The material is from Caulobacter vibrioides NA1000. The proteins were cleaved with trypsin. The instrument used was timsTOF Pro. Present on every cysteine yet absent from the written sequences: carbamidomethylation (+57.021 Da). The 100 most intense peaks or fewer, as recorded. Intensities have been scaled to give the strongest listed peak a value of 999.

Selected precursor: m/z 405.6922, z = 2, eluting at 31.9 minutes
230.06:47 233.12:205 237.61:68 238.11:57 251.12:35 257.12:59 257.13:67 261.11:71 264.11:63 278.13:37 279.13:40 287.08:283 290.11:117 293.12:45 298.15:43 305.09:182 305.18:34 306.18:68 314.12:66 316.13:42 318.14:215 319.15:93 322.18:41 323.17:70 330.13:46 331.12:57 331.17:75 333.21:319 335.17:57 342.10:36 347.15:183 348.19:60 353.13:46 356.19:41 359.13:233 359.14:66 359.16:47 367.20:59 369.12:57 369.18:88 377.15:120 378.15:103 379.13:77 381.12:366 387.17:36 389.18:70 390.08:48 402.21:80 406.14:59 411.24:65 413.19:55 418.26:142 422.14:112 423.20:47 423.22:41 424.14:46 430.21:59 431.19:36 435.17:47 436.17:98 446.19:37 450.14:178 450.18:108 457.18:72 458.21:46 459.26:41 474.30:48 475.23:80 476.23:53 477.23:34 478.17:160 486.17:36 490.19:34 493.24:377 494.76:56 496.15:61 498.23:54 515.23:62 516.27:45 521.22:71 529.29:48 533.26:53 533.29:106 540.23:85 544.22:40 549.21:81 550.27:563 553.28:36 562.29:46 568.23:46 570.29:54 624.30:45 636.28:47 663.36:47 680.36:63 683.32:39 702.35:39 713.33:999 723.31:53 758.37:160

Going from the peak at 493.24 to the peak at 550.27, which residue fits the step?
Delta = 57.03; match: glycine (G) (residue mass 57.02).

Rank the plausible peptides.
PYGCSVK
How sure: 0.90

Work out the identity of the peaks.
{"713.33": "y6", "550.27": "y5", "493.24": "y4", "381.12": "int(YGC)", "333.21": "y3", "287.08": "int(GCS-18)", "318.14": "b3", "233.12": "a2", "305.09": "int(GCS)", "478.17": "b4", "450.18": "a4", "319.15": "b3 isotope", "475.23": "y4-18", "476.23": "y4-18 isotope"}

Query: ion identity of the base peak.
The peak at m/z 713.33 is y6: the last 6 residues (YGCSVK), charge 1+.

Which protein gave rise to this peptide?
Thiol-disulfide isomerase and thioredoxin (CCNA_00220, A0A0H3C425), residues 191 to 197.

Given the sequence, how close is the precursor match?
Theoretical m/z = 405.6944, thus error = -5.3 ppm.

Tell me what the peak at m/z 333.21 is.
Assignment for m/z 333.21: y3, i.e. the last 3 residues (SVK), charge 1+.